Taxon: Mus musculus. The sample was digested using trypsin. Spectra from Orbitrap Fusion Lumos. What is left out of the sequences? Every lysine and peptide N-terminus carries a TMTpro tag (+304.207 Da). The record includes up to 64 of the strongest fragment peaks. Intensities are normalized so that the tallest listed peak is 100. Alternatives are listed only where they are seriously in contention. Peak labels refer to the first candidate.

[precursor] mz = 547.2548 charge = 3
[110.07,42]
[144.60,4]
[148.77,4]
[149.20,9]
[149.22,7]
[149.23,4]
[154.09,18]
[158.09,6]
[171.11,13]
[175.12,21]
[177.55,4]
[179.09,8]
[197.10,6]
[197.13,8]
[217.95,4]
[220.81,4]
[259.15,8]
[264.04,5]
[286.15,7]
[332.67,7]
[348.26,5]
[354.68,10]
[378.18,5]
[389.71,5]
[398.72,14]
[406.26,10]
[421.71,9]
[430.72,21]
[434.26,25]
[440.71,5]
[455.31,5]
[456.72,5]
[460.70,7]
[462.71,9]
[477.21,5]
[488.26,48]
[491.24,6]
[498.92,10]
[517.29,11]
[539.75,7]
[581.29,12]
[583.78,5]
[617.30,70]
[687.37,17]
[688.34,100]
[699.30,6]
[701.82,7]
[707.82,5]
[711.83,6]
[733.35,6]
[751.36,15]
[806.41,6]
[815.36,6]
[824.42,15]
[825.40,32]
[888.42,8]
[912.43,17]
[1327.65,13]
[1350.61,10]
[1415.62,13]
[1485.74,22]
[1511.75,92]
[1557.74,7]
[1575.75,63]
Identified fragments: 175.12 (y1+); 488.26 (y4+); 617.30 (y5+); 688.34 (y6+); 825.40 (y7+); 912.43 (y8+); 456.72 (y8++); 434.26 (b1+); 581.29 (b2+); 815.36 (b4+); 158.09 (y1-NH3+); 286.15 (y2-NH3+); 517.29 (b2-CH4SO+); 751.36 (b4-CH4SO+); 888.42 (b5-CH4SO+); 406.26 (a1+); 110.07 (imm H)
Proposed sequence: EM(+15.99)M(+15.99)SHAEGQQR (very high)
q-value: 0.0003
Taxon: Mus musculus
Observed mass: 1638.743 Da